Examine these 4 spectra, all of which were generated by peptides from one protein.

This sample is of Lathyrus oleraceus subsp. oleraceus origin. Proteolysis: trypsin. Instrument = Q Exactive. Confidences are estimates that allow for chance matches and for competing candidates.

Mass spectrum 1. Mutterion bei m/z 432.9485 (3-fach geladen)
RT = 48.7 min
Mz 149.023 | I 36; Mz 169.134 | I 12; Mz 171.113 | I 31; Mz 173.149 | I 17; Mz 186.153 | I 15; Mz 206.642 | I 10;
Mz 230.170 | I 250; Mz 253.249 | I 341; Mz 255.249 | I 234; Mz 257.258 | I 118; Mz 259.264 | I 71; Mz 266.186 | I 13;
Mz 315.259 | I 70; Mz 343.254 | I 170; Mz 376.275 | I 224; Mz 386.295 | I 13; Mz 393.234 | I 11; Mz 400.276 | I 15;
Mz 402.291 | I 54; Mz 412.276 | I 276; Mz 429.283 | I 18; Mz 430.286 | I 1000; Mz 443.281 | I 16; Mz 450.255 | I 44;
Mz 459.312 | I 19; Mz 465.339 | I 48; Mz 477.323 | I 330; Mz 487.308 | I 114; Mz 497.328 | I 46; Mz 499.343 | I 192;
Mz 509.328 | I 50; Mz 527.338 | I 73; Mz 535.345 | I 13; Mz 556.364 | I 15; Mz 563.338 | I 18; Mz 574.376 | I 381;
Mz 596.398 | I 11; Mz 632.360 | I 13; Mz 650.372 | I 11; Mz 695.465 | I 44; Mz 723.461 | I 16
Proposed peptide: [+229.1629]-ISPPVPTK[+229.1629] (99%)
Ions assigned:
Mz 149.023 | I 36 | assignment ?; Mz 169.134 | I 12 | assignment ?; Mz 171.113 | I 31 | assignment ?; Mz 173.149 | I 17 | assignment ?; Mz 186.153 | I 15 | assignment ?; Mz 206.642 | I 10 | assignment ?;
Mz 230.170 | I 250 | assignment whole tag; Mz 253.249 | I 341 | assignment ?; Mz 255.249 | I 234 | assignment ?; Mz 257.258 | I 118 | assignment ?; Mz 259.264 | I 71 | assignment ?; Mz 266.186 | I 13 | assignment ?;
Mz 315.259 | I 70 | assignment a1; Mz 343.254 | I 170 | assignment b1; Mz 376.275 | I 224 | assignment y1; Mz 386.295 | I 13 | assignment ?; Mz 393.234 | I 11 | assignment ?; Mz 400.276 | I 15 | assignment ?;
Mz 402.291 | I 54 | assignment a2; Mz 412.276 | I 276 | assignment b2-H2O; Mz 429.283 | I 18 | assignment ?; Mz 430.286 | I 1000 | assignment b2; Mz 443.281 | I 16 | assignment ?; Mz 450.255 | I 44 | assignment ?;
Mz 459.312 | I 19 | assignment y2-H2O; Mz 465.339 | I 48 | assignment ?; Mz 477.323 | I 330 | assignment y2; Mz 487.308 | I 114 | assignment ?; Mz 497.328 | I 46 | assignment ?; Mz 499.343 | I 192 | assignment a3;
Mz 509.328 | I 50 | assignment b3-H2O; Mz 527.338 | I 73 | assignment b3; Mz 535.345 | I 13 | assignment ?; Mz 556.364 | I 15 | assignment y3-H2O; Mz 563.338 | I 18 | assignment ?; Mz 574.376 | I 381 | assignment y3;
Mz 596.398 | I 11 | assignment ?; Mz 632.360 | I 13 | assignment ?; Mz 650.372 | I 11 | assignment ?; Mz 695.465 | I 44 | assignment a5; Mz 723.461 | I 16 | assignment b5

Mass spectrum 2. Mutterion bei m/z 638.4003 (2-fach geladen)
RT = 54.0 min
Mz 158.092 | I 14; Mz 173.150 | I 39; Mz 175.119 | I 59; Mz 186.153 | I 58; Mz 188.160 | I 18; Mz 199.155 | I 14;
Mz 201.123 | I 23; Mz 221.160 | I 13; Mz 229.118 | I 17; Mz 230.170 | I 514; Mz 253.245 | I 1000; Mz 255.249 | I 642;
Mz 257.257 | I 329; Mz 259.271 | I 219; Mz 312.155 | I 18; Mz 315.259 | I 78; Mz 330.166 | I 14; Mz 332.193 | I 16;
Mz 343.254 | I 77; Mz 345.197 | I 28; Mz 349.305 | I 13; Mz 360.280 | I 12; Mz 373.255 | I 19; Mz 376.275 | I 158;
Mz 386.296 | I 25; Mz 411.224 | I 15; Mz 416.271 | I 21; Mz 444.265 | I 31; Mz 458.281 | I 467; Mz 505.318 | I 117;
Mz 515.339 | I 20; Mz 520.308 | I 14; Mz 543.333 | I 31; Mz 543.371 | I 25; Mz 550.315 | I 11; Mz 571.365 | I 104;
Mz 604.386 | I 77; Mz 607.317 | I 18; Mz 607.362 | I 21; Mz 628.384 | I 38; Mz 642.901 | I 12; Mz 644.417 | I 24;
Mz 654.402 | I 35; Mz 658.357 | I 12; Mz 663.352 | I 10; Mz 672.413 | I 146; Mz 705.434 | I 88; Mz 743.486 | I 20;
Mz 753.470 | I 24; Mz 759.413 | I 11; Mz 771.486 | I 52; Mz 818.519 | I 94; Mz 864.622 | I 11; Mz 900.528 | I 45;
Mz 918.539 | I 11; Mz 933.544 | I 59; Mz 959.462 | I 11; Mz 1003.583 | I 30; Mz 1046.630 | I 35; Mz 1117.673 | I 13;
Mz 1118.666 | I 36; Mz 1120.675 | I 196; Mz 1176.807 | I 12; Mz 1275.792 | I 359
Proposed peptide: [+229.1629]-LDITVEK[+229.1629] (99%)
Ions assigned:
Mz 158.092 | I 14 | assignment ?; Mz 173.150 | I 39 | assignment ?; Mz 175.119 | I 59 | assignment ?; Mz 186.153 | I 58 | assignment ?; Mz 188.160 | I 18 | assignment ?; Mz 199.155 | I 14 | assignment ?;
Mz 201.123 | I 23 | assignment ?; Mz 221.160 | I 13 | assignment ?; Mz 229.118 | I 17 | assignment ?; Mz 230.170 | I 514 | assignment whole tag; Mz 253.245 | I 1000 | assignment ?; Mz 255.249 | I 642 | assignment ?;
Mz 257.257 | I 329 | assignment ?; Mz 259.271 | I 219 | assignment ?; Mz 312.155 | I 18 | assignment DIT-H2O internal; Mz 315.259 | I 78 | assignment a1; Mz 330.166 | I 14 | assignment DIT internal; Mz 332.193 | I 16 | assignment ?;
Mz 343.254 | I 77 | assignment b1; Mz 345.197 | I 28 | assignment ?; Mz 349.305 | I 13 | assignment ?; Mz 360.280 | I 12 | assignment ?; Mz 373.255 | I 19 | assignment ?; Mz 376.275 | I 158 | assignment y1;
Mz 386.296 | I 25 | assignment ?; Mz 411.224 | I 15 | assignment ?; Mz 416.271 | I 21 | assignment ?; Mz 444.265 | I 31 | assignment ?; Mz 458.281 | I 467 | assignment b2; Mz 505.318 | I 117 | assignment y2;
Mz 515.339 | I 20 | assignment ?; Mz 520.308 | I 14 | assignment ?; Mz 543.333 | I 31 | assignment ?; Mz 543.371 | I 25 | assignment a3; Mz 550.315 | I 11 | assignment ?; Mz 571.365 | I 104 | assignment b3;
Mz 604.386 | I 77 | assignment y3; Mz 607.317 | I 18 | assignment ?; Mz 607.362 | I 21 | assignment ?; Mz 628.384 | I 38 | assignment ?; Mz 642.901 | I 12 | assignment ?; Mz 644.417 | I 24 | assignment a4;
Mz 654.402 | I 35 | assignment b4-H2O; Mz 658.357 | I 12 | assignment ?; Mz 663.352 | I 10 | assignment ?; Mz 672.413 | I 146 | assignment b4; Mz 705.434 | I 88 | assignment y4; Mz 743.486 | I 20 | assignment a5;
Mz 753.470 | I 24 | assignment b5-H2O; Mz 759.413 | I 11 | assignment ?; Mz 771.486 | I 52 | assignment b5; Mz 818.519 | I 94 | assignment y5; Mz 864.622 | I 11 | assignment ?; Mz 900.528 | I 45 | assignment b6;
Mz 918.539 | I 11 | assignment ?; Mz 933.544 | I 59 | assignment y6; Mz 959.462 | I 11 | assignment ?; Mz 1003.583 | I 30 | assignment ?; Mz 1046.630 | I 35 | assignment ?; Mz 1117.673 | I 13 | assignment ?;
Mz 1118.666 | I 36 | assignment ?; Mz 1120.675 | I 196 | assignment ?; Mz 1176.807 | I 12 | assignment ?; Mz 1275.792 | I 359 | assignment precursor

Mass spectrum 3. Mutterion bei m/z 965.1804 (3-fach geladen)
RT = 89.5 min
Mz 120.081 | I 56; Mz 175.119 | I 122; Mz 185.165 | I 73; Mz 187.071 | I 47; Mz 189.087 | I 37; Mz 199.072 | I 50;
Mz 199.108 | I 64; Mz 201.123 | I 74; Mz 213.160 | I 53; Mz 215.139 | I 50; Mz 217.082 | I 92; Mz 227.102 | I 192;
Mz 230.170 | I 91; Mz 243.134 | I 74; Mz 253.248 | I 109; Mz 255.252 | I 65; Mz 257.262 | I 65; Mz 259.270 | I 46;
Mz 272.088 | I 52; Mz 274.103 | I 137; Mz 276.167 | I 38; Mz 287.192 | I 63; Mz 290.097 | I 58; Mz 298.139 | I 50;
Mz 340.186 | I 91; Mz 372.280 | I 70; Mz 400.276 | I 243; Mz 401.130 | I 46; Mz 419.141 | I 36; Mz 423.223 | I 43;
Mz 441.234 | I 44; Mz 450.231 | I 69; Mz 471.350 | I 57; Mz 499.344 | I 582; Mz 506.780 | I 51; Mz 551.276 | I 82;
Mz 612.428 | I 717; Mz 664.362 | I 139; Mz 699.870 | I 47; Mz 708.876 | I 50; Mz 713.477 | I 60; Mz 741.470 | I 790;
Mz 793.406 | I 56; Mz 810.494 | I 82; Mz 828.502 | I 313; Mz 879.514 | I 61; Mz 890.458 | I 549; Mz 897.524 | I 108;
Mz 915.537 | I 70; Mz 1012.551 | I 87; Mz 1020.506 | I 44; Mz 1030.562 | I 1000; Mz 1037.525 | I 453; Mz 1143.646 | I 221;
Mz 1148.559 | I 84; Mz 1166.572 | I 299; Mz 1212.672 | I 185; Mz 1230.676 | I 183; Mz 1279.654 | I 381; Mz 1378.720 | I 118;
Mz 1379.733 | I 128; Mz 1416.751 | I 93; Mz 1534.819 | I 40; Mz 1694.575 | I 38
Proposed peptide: [+229.1629]-GIVIESSDLSEGVVLEFPELTSSTR (99%)
Ions assigned:
Mz 120.081 | I 56 | assignment F immonium; Mz 175.119 | I 122 | assignment y1; Mz 185.165 | I 73 | assignment IV-CO internal; Mz 187.071 | I 47 | assignment EG internal; Mz 189.087 | I 37 | assignment TS internal; Mz 199.072 | I 50 | assignment ES-H2O internal;
Mz 199.108 | I 64 | assignment PE-CO internal; Mz 201.123 | I 74 | assignment LS internal; Mz 213.160 | I 53 | assignment IV internal; Mz 215.139 | I 50 | assignment LT internal; Mz 217.082 | I 92 | assignment ES internal; Mz 227.102 | I 192 | assignment PE internal;
Mz 230.170 | I 91 | assignment whole tag; Mz 243.134 | I 74 | assignment IE internal; Mz 253.248 | I 109 | assignment ?; Mz 255.252 | I 65 | assignment ?; Mz 257.262 | I 65 | assignment ?; Mz 259.270 | I 46 | assignment ?;
Mz 272.088 | I 52 | assignment SSD-H2O internal; Mz 274.103 | I 137 | assignment SEG internal; Mz 276.167 | I 38 | assignment y2; Mz 287.192 | I 63 | assignment b1; Mz 290.097 | I 58 | assignment SSD internal; Mz 298.139 | I 50 | assignment ?;
Mz 340.186 | I 91 | assignment PEL internal; Mz 372.280 | I 70 | assignment a2; Mz 400.276 | I 243 | assignment b2; Mz 401.130 | I 46 | assignment ?; Mz 419.141 | I 36 | assignment ESSD internal; Mz 423.223 | I 43 | assignment ?;
Mz 441.234 | I 44 | assignment PELT internal; Mz 450.231 | I 69 | assignment y4; Mz 471.350 | I 57 | assignment a3; Mz 499.344 | I 582 | assignment b3; Mz 506.780 | I 51 | assignment ?; Mz 551.276 | I 82 | assignment y5;
Mz 612.428 | I 717 | assignment b4; Mz 664.362 | I 139 | assignment y6; Mz 699.870 | I 47 | assignment ?; Mz 708.876 | I 50 | assignment ?; Mz 713.477 | I 60 | assignment a5; Mz 741.470 | I 790 | assignment b5;
Mz 793.406 | I 56 | assignment y7; Mz 810.494 | I 82 | assignment b6-H2O; Mz 828.502 | I 313 | assignment b6; Mz 879.514 | I 61 | assignment ?; Mz 890.458 | I 549 | assignment y8; Mz 897.524 | I 108 | assignment b7-H2O;
Mz 915.537 | I 70 | assignment b7; Mz 1012.551 | I 87 | assignment b8-H2O; Mz 1020.506 | I 44 | assignment y9-NH3; Mz 1030.562 | I 1000 | assignment b8; Mz 1037.525 | I 453 | assignment y9; Mz 1143.646 | I 221 | assignment b9;
Mz 1148.559 | I 84 | assignment y10-H2O; Mz 1166.572 | I 299 | assignment y10; Mz 1212.672 | I 185 | assignment b10-H2O; Mz 1230.676 | I 183 | assignment b10; Mz 1279.654 | I 381 | assignment y11; Mz 1378.720 | I 118 | assignment y12;
Mz 1379.733 | I 128 | assignment y12 13C; Mz 1416.751 | I 93 | assignment b12; Mz 1534.819 | I 40 | assignment y14; Mz 1694.575 | I 38 | assignment ?

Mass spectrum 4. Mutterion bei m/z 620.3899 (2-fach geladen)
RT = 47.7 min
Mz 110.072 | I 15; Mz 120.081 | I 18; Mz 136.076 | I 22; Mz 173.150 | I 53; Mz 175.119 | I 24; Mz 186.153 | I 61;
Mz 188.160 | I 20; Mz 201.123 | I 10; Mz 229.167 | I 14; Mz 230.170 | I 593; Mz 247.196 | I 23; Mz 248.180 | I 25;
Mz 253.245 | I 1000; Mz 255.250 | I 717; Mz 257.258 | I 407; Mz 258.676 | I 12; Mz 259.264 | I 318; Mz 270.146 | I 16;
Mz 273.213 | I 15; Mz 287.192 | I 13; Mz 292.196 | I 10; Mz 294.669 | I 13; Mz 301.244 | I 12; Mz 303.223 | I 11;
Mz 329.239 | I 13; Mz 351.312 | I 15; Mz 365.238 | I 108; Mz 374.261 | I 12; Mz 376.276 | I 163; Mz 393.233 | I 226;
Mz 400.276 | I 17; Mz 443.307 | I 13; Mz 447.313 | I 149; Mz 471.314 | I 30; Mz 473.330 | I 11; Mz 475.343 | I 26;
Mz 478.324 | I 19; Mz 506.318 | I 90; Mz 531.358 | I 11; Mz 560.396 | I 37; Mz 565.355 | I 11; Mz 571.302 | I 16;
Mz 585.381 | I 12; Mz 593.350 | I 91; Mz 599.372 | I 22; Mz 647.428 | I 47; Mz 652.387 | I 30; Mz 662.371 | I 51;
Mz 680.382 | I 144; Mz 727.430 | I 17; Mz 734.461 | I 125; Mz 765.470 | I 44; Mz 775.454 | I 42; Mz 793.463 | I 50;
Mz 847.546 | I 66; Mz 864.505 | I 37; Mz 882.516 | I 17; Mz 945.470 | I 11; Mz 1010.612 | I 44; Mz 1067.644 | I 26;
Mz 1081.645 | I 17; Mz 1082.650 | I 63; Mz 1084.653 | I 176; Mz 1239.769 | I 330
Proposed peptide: [+229.1629]-YLSSIAK[+229.1629] (99%)
Ions assigned:
Mz 110.072 | I 15 | assignment ?; Mz 120.081 | I 18 | assignment ?; Mz 136.076 | I 22 | assignment Y immonium; Mz 173.150 | I 53 | assignment ?; Mz 175.119 | I 24 | assignment ?; Mz 186.153 | I 61 | assignment ?;
Mz 188.160 | I 20 | assignment ?; Mz 201.123 | I 10 | assignment ?; Mz 229.167 | I 14 | assignment ?; Mz 230.170 | I 593 | assignment whole tag; Mz 247.196 | I 23 | assignment ?; Mz 248.180 | I 25 | assignment ?;
Mz 253.245 | I 1000 | assignment ?; Mz 255.250 | I 717 | assignment ?; Mz 257.258 | I 407 | assignment ?; Mz 258.676 | I 12 | assignment ?; Mz 259.264 | I 318 | assignment ?; Mz 270.146 | I 16 | assignment ?;
Mz 273.213 | I 15 | assignment ?; Mz 287.192 | I 13 | assignment ?; Mz 292.196 | I 10 | assignment ?; Mz 294.669 | I 13 | assignment ?; Mz 301.244 | I 12 | assignment ?; Mz 303.223 | I 11 | assignment ?;
Mz 329.239 | I 13 | assignment ?; Mz 351.312 | I 15 | assignment ?; Mz 365.238 | I 108 | assignment a1; Mz 374.261 | I 12 | assignment ?; Mz 376.276 | I 163 | assignment y1; Mz 393.233 | I 226 | assignment b1;
Mz 400.276 | I 17 | assignment ?; Mz 443.307 | I 13 | assignment ?; Mz 447.313 | I 149 | assignment y2; Mz 471.314 | I 30 | assignment ?; Mz 473.330 | I 11 | assignment ?; Mz 475.343 | I 26 | assignment ?;
Mz 478.324 | I 19 | assignment a2; Mz 506.318 | I 90 | assignment b2; Mz 531.358 | I 11 | assignment ?; Mz 560.396 | I 37 | assignment y3; Mz 565.355 | I 11 | assignment a3; Mz 571.302 | I 16 | assignment ?;
Mz 585.381 | I 12 | assignment ?; Mz 593.350 | I 91 | assignment b3; Mz 599.372 | I 22 | assignment ?; Mz 647.428 | I 47 | assignment y4; Mz 652.387 | I 30 | assignment a4; Mz 662.371 | I 51 | assignment b4-H2O;
Mz 680.382 | I 144 | assignment b4; Mz 727.430 | I 17 | assignment ?; Mz 734.461 | I 125 | assignment y5; Mz 765.470 | I 44 | assignment a5; Mz 775.454 | I 42 | assignment b5-H2O; Mz 793.463 | I 50 | assignment b5;
Mz 847.546 | I 66 | assignment y6; Mz 864.505 | I 37 | assignment b6; Mz 882.516 | I 17 | assignment ?; Mz 945.470 | I 11 | assignment ?; Mz 1010.612 | I 44 | assignment ?; Mz 1067.644 | I 26 | assignment ?;
Mz 1081.645 | I 17 | assignment ?; Mz 1082.650 | I 63 | assignment ?; Mz 1084.653 | I 176 | assignment ?; Mz 1239.769 | I 330 | assignment precursor

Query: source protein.
Uncharacterized protein (KIW84_032929, A0A9D4XYV0, Pisum sativum).

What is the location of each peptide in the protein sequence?
YLSSIAK (7-13), LDITVEK (23-29), GIVIESSDLSEGVVLEFPELTSSTR (284-308), ISPPVPTK (360-367).

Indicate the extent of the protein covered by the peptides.
The sequence coverage is 47 of 713 residues, equal to 7%.